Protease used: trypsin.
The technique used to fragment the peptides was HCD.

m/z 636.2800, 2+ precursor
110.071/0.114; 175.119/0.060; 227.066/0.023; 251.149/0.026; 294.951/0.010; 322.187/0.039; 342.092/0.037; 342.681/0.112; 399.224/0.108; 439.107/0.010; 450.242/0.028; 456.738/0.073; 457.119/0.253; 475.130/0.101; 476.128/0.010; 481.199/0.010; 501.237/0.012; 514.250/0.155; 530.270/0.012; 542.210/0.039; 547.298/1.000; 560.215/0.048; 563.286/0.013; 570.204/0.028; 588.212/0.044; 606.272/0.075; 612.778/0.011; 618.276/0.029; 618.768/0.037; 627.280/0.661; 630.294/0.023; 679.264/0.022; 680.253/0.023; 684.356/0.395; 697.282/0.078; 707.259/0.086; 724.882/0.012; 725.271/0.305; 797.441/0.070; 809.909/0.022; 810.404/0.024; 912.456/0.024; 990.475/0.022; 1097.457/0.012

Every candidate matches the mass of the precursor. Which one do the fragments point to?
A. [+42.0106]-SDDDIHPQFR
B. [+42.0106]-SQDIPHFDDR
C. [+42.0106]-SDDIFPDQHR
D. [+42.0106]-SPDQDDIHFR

A: [+42.0106]-SDDDIHPQFR. The b and y ions that match come to 14 for A, 2 for B, 5 for C and 3 for D.

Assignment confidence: 0.90
Assigned peaks: imm(H) at 110.071, y1 at 175.119, b2-H2O at 227.066, internal IH at 251.149, y2 at 322.187, b3-H2O at 342.092, y5++ at 342.681, y6++ at 399.224, y3 at 450.242, y7++ at 456.738, b4-H2O at 457.119, b4 at 475.130, y8++ at 514.250, y4-NH3 at 530.270, y4 at 547.298, a5 at 560.215, b5-H2O at 570.204, b5 at 588.212, precursor-H2O++ at 627.280, y5 at 684.356, a6 at 697.282, b6-H2O at 707.259, b6 at 725.271, y6 at 797.441, b9 at 1097.457